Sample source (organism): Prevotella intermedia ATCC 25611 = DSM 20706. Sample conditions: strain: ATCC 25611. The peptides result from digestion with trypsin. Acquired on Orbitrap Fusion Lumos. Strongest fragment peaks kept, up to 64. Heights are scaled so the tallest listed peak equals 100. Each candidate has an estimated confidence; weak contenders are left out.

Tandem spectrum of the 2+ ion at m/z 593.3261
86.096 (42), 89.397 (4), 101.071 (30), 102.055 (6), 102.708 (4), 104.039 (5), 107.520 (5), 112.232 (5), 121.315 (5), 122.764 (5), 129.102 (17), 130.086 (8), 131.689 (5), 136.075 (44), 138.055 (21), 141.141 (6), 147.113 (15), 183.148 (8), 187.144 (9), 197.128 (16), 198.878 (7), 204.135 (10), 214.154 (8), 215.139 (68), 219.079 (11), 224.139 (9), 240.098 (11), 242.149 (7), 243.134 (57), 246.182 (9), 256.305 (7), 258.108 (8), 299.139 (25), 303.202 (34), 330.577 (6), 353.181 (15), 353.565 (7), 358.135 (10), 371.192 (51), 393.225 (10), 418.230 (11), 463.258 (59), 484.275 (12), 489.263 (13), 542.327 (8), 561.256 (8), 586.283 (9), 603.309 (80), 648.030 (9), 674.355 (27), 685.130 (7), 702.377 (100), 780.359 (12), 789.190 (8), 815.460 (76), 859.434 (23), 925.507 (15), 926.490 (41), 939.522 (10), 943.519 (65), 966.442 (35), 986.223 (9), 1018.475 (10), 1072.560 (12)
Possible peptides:
1) LEQLVNADGVK (prob. 0.99)
Modifications: none; Molecular formula: C51H88N14O18; Precursor error: -2.1 ppm; Backbone bonds with an ion: 10 of 10; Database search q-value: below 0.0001; Observed mass: 1184.638 Da
Ions assigned: y1 147.113; y2 246.182; y3 303.202; y4 418.230; y5 489.263; y6 603.309; y7 702.377; y8 815.460; y9 943.519; y10 1072.560; b2 243.134; b3 371.192; b4 484.275; y1-H2O 129.102; y1-NH3 130.086; y6-NH3 586.283; y9-H2O 925.507; y9-NH3 926.490; y9-H2O(2+) 463.258; b3-H2O 353.181; a2 215.139; internal QL-CO 214.154; internal EQ-H2O 240.098; internal QL 242.149; internal EQ 258.108; internal NADG 358.135; L/I immonium 86.096; Q immonium 101.071; E immonium 102.055